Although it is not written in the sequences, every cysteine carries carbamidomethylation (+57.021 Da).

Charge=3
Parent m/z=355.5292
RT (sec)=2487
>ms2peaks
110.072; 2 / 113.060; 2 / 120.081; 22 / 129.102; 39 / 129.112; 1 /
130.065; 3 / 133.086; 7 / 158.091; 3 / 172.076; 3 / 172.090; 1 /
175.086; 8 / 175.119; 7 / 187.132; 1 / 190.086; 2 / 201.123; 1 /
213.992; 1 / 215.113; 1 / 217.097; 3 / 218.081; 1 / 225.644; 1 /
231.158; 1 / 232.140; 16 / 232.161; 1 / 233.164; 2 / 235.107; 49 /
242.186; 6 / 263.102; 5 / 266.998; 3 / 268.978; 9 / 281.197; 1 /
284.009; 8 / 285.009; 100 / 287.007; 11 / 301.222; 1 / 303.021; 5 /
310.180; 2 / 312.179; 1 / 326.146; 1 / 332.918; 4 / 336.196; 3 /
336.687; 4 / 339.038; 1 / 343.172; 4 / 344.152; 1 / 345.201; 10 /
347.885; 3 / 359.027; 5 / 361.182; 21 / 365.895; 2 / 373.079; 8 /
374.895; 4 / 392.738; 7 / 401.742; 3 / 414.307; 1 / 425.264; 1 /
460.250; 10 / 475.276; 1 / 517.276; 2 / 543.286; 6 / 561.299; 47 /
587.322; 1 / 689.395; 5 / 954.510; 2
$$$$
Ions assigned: y1 +R 175.119, y2 +G 232.140, y3 +E 361.182, y4 +V 460.250, y5 +T 561.299, y6 +K 689.395, y6²⁺ 345.201, y7²⁺ +L 401.742, y8²⁺ +F 475.276, b2 +DF 263.102, y1-NH3 158.091, y2-NH3 215.113, y3-H2O 343.172, y3-NH3 344.152, y3-H2O²⁺ 172.090, y5-H2O 543.286, y6-H2O²⁺ 336.196, y6-NH3²⁺ 336.687, y7-H2O²⁺ 392.738, b5-H2O 587.322, a2 235.107, int(TV) 201.123, int(LK) 242.186, imm. F 120.081, imm. R 129.112
Likeliest peptide: DFLKTVEGR 0.99
Elemental formula: C47H77N13O15
Calculated monoisotopic mass: 1063.5662 Da
Precursor error: -0.4 ppm
Share of listed intensity explained: 48%
Bonds covered: 8 of 8
Protein: G-patch domain and KOW motifs-containing protein (GPKOW, Q92917)
Location: 47-55
Precursor neutral mass: 1063.566 Da
Stretches of unproven order: none

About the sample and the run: Biological source: Homo sapiens. Proteolysis was carried out with trypsin. Fragmentation mode: HCD.